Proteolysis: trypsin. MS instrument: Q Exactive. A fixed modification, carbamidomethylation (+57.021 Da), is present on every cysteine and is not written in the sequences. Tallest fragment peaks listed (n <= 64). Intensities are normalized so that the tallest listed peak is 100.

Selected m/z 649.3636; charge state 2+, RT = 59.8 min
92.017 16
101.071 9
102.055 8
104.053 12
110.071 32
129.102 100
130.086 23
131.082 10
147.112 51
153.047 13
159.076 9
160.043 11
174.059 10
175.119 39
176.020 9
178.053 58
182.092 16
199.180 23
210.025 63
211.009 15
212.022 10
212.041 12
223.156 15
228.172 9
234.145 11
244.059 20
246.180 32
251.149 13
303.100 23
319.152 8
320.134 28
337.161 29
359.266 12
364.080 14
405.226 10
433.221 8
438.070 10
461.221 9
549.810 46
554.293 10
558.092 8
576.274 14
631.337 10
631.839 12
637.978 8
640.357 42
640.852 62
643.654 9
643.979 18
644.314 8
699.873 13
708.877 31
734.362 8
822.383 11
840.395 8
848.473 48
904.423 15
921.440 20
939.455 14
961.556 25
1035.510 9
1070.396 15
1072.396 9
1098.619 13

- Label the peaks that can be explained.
  y(1) +K 147.112, y(2) +V 246.180, y(3) +I 359.266, y(8) 848.473, y(9) +I 961.556, y(10) +H 1098.619, y(10)^2 549.810, b(3) +QAH 337.161, b(8) 840.395, b(9) +V 939.455, y(1)-H2O 129.102, y(1)-NH3 130.086, y(2)-H2O 228.172, b(2)-H2O 182.092, b(3)-H2O 319.152, b(3)-NH3 320.134, b(4)-NH3 433.221, b(8)-H2O 822.383, b(9)-H2O 921.440, b(9)-H2O^2 461.221, b(10)-NH3 1035.510, a(1) 101.071, prec-H2O^2 640.357, prec-NH3^2 640.852, internal HI-CO 223.156, internal HI 251.149, immonium H 110.071

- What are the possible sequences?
  QAHISDTSVIVK [90%]

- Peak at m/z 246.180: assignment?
  mz=246.180; ion=y(2); description=the last 2 residues (VK), charge 1+